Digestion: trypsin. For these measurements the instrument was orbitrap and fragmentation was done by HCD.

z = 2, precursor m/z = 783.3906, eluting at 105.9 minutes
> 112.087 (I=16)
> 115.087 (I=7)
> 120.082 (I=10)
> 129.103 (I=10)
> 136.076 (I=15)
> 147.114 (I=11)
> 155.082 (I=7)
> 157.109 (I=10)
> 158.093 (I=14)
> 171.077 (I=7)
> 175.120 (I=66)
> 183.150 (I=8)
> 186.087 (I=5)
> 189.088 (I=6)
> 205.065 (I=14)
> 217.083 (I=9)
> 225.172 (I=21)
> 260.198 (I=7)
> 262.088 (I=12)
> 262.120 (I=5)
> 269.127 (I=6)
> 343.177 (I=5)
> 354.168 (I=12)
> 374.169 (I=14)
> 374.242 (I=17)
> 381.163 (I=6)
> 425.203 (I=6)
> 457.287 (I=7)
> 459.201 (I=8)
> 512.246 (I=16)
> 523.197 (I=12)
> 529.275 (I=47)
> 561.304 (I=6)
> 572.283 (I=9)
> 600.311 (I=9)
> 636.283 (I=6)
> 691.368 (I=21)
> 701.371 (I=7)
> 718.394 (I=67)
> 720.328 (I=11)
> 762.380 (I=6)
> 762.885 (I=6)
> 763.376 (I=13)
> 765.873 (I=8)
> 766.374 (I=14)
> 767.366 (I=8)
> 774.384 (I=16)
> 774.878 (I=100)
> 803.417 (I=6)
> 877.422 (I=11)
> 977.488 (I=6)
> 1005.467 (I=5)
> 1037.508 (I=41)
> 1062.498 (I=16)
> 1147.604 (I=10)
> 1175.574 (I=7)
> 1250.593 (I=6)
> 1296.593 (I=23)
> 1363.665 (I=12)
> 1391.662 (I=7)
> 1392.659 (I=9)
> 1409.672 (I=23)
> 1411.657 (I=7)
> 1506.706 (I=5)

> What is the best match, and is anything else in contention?
1. RIGSDAYNQGLSER	high

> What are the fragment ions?
112.087: imm(R-17)
136.076: imm(Y)
157.109: y1-18
158.093: y1-17
175.120: y1
186.087: internal QG
189.088: internal SE-28
217.083: internal SE
374.169: y3-17
512.246: b5-17
529.275: b5
561.304: y5
600.311: b6
763.376: b7
774.384: precursor-18^2
774.878: precursor-17^2
877.422: b8
977.488: a9
1005.467: b9
1037.508: y9
1062.498: b10
1175.574: b11
1296.593: y12
1363.665: a13
1391.662: b13
1392.659: y13-17
1409.672: y13

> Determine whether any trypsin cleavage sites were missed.
The chain stayed uncut after R1, which makes 1.